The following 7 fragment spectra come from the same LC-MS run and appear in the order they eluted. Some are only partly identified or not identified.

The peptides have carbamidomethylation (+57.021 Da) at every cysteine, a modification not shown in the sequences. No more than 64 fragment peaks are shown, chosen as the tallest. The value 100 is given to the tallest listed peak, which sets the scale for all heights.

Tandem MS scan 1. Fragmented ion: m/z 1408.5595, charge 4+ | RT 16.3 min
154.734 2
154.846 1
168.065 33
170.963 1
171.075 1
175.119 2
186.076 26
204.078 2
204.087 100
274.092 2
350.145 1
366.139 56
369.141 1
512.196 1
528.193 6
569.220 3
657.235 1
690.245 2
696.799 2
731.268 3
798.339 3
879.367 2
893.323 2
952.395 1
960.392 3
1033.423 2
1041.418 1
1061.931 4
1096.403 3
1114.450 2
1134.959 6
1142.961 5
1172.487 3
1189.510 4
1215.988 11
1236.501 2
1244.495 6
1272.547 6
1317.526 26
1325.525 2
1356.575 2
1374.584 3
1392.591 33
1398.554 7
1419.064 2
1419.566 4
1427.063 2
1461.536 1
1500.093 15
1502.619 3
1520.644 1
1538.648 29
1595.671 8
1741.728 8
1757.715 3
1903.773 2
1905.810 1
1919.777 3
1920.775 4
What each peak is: no assignments
Candidates, best first: none found

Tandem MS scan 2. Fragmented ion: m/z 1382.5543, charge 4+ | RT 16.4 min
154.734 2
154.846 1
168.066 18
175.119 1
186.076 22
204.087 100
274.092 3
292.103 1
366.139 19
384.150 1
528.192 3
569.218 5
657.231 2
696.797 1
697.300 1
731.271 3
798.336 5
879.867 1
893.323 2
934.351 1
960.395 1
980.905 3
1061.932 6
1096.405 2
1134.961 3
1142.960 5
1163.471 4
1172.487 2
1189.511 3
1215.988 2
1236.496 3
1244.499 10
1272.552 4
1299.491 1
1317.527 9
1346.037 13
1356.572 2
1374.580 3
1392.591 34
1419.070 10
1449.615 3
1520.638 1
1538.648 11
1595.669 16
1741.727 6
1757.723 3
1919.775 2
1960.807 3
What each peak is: no assignments
Candidates, best first: unknown

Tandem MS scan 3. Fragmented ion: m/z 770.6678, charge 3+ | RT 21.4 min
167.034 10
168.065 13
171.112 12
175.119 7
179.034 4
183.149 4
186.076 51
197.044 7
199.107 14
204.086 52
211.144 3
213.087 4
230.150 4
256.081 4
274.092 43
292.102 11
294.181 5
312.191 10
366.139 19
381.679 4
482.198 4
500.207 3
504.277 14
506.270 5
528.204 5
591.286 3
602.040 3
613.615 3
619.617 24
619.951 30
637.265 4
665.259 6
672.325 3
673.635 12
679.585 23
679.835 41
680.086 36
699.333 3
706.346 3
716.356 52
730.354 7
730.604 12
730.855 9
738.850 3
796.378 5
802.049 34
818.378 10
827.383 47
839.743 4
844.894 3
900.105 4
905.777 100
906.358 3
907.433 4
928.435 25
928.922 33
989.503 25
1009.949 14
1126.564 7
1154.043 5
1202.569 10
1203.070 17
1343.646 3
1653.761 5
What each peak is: no assignments
Candidates, best first: none found

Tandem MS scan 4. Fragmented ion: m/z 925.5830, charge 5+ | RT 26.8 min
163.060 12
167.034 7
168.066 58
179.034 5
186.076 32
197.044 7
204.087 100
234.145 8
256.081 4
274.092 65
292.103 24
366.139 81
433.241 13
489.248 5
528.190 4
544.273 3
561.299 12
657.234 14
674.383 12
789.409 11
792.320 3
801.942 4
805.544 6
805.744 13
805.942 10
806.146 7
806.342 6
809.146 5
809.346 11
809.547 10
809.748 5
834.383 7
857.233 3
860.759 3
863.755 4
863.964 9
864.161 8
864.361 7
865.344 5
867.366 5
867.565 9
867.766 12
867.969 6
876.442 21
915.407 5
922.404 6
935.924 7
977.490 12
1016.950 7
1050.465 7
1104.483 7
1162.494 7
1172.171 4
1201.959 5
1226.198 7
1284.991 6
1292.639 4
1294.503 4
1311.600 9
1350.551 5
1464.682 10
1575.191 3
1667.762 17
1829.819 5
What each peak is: no assignments
Candidates, best first: none found

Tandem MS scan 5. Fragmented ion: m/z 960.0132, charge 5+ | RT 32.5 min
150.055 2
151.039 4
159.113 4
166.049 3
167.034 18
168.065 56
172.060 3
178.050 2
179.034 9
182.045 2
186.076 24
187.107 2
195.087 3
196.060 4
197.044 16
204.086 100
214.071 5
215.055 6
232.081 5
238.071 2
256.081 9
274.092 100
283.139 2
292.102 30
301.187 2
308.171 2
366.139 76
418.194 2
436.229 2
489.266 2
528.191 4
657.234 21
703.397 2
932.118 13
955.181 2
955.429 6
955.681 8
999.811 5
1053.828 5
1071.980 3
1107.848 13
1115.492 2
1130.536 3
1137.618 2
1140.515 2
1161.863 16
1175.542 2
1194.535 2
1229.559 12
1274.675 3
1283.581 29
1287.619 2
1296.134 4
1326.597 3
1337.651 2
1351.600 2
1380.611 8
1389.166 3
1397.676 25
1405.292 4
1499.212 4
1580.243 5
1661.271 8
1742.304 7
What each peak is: no assignments
Candidates, best first: no peptide assigned

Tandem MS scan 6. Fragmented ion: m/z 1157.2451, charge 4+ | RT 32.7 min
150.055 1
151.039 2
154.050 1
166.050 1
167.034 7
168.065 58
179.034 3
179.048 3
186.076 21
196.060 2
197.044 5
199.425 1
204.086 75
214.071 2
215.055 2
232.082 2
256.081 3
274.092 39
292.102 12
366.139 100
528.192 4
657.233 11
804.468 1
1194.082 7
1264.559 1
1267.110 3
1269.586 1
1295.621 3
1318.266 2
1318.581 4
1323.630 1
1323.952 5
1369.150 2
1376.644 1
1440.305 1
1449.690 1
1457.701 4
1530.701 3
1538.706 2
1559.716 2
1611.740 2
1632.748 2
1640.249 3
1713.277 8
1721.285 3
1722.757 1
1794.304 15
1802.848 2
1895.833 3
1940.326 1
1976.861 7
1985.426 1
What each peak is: no assignments
Candidates, best first: no peptide assigned

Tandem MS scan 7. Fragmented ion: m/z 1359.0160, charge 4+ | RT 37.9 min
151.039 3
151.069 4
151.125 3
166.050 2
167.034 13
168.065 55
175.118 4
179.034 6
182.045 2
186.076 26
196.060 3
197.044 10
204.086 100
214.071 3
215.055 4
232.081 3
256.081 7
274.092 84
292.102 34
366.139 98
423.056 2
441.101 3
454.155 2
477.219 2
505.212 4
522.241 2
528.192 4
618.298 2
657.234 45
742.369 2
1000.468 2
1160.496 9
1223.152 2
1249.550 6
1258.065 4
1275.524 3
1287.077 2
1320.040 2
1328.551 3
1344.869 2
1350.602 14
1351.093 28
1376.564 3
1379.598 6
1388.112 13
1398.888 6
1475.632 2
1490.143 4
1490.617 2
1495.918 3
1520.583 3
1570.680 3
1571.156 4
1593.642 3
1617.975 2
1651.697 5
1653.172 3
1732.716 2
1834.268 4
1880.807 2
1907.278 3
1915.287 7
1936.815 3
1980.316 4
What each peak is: no assignments
Candidates, best first: no confident match

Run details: Enzyme: trypsin. The fragments were produced by HCD.